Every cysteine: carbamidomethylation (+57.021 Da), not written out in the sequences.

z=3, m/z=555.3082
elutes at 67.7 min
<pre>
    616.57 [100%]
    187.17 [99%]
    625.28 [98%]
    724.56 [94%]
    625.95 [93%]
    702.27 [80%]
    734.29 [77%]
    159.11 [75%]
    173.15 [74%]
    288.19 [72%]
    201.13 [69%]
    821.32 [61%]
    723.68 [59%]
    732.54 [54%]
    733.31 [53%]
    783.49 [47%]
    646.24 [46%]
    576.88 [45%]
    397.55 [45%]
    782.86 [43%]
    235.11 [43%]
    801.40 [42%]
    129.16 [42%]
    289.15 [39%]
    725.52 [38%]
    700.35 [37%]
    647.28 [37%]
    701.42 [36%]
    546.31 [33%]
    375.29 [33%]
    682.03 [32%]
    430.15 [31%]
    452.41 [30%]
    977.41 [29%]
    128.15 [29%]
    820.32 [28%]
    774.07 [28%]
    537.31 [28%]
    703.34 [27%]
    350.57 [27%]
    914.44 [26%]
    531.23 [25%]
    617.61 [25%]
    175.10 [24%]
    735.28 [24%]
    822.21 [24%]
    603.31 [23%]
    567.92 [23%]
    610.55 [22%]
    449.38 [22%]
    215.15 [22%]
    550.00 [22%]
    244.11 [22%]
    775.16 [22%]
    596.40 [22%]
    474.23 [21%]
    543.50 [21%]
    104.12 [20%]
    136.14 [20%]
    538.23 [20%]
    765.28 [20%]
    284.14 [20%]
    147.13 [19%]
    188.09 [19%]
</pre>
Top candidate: VTTLPHTLVGNTSAPR, 99%
Chemical formula: C72H122N22O23; Monoisotopic mass: 1662.9053 Da; Precursor error: -1.5 ppm; Explained intensity: 28%; Backbone bonds with an ion: 11 of 15; Species: Mus musculus; Observed mass: 1662.903 Da; Order not shown by the fragments: H6-T7, G10-N11, S13-P15
Annotation: 625.28 y12 2+ | 702.27 y7 | 173.15 a2 | 201.13 b2 | 732.54 y14 2+ | 576.88 y11 2+ | 782.86 y15 2+ | 801.40 y8 | 682.03 y13 2+ | 430.15 y4 | 774.07 y15-H2O 2+ | 703.34 y7 isotope | 914.44 y9 | 531.23 y5 | 175.10 y1 | 284.14 b3-H2O

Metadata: Organism of origin: Mus musculus. Digestion of the proteins employed trypsin. Acquired on Orbitrap Fusion Lumos with HCD. Fragment m/z values are accurate only to about 0.5.